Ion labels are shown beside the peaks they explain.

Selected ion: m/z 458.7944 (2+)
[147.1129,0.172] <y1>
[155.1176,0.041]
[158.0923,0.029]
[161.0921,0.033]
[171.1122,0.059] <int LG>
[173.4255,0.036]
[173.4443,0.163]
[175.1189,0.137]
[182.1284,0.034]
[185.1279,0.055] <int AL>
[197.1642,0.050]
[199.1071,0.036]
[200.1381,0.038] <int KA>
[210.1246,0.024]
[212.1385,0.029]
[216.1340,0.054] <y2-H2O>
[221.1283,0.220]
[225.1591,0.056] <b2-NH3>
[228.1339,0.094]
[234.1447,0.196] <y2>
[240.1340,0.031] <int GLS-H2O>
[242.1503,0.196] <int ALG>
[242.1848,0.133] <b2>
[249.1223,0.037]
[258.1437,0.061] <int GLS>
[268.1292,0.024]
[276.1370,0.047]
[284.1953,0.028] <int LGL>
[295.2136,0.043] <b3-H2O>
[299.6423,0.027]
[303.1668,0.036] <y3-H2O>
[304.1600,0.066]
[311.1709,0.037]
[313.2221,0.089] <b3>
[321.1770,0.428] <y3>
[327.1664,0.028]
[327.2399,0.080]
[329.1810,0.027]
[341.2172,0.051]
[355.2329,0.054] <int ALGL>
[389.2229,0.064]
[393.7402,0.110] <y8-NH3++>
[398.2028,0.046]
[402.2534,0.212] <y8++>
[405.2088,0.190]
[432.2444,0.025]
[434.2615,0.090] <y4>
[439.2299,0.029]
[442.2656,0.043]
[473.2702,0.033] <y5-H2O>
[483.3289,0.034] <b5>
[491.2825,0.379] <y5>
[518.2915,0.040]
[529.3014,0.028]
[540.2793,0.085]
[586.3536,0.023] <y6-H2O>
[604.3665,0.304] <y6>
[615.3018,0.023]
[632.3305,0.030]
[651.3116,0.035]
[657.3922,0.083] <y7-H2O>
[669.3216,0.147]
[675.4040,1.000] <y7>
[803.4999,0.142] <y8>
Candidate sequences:
- LKALGLSSK	99%
Modified residues: none; Theoretical neutral mass: 915.5753 Da; Explained intensity: 66%; Cleavages seen: 8 of 8; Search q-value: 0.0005; Source protein: Putative pyruvate, phosphate dikinase regulatory protein (CD630_24110, Q181Z6); Residues: 213-221; Protein's organism: Clostridioides difficile; Neutral mass: 915.574 Da; Order taken from the database: none

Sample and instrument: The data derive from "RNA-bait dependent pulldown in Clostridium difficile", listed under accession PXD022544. Species of origin: Clostridioides difficile 630. Bait RNAs coupled to adaptor-biotin streptavidin Dynabeads M-270; lysate applied, washed, eluted with LDS sample buffer; LC-MS/MS on Orbitrap Fusion. Digestion was done with trypsin. Instrument: Orbitrap Fusion; fragmentation: HCD.